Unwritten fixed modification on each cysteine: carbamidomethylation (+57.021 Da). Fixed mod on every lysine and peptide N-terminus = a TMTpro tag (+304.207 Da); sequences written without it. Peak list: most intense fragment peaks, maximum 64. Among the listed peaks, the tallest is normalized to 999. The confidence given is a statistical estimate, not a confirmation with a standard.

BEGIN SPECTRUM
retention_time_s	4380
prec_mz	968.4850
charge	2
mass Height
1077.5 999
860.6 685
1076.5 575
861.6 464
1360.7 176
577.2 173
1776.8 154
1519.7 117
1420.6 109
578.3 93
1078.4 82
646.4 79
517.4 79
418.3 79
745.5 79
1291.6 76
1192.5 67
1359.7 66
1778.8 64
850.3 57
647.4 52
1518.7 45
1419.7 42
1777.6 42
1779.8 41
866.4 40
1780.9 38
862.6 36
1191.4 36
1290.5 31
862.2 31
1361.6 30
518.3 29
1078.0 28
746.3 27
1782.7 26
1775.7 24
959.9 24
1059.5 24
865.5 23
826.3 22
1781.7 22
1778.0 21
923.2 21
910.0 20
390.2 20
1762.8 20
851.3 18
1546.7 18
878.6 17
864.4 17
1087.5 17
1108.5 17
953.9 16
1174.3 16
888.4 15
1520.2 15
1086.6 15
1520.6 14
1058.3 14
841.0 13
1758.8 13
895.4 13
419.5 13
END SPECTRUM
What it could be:
- LVEVDPESADWSER	99%
PTMs: only the fixed ones | Molecular formula: C78[13C]7H131N19[15N]2O30 | Theoretical neutral mass: 1934.9546 Da | Error: +0.4 ppm | Bonds covered: 7 of 13 | Organism: Streptomyces formicae
Interpreted peaks: 577.2 = y4, 850.3 = y7, 1076.5 = y9, 1191.4 = y10, 1290.5 = y11, 1419.7 = y12, 1518.7 = y13, 418.3 = b1, 517.4 = b2, 646.4 = b3, 745.5 = b4, 860.6 = b5, 1086.6 = b7, 1359.7 = b10, 1059.5 = y9-NH3, 390.2 = a1, 518.3 = b2 M+1, 851.3 = y7 M+1, 861.6 = b5 M+1

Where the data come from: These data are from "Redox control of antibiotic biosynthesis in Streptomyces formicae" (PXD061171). Species of origin: Streptomyces formicae. The sample: material: whole-cell biomass; medium: SFM agar; time: 5 days growth. Protease: trypsin. MS2 spectra: CID, acquired on Orbitrap Eclipse. Fragment tolerance: 0.5 m/z.